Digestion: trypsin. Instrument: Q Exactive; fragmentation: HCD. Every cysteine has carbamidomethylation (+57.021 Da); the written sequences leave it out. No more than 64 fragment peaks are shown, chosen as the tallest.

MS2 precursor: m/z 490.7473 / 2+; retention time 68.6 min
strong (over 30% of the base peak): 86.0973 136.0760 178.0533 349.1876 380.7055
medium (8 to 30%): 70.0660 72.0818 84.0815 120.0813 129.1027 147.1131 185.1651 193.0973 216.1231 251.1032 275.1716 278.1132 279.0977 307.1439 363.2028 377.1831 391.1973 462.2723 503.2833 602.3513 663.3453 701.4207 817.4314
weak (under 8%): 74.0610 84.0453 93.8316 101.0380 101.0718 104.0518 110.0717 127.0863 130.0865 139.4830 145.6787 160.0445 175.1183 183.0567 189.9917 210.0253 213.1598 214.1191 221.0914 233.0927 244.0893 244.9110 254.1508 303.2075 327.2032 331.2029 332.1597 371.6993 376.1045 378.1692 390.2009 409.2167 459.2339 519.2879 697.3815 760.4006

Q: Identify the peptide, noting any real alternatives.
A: YGPGSLVCK
Estimated confidence: secure, 99%

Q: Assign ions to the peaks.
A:
mz,ion
136.08,imm(Y)
86.10,imm(L/I)
380.71,y7^2+
70.07,imm(P)
129.10,y1-H2O
72.08,imm(V)
663.35,y6
185.17,internal-LV-CO
193.10,a2
147.11,y1
817.43,y8
84.08,imm(K-NH3)
307.14,y2
213.16,internal-LV
760.40,y7
221.09,b2
371.70,y7-H2O^2+
409.22,y8^2+
130.09,y1-NH3
519.29,y4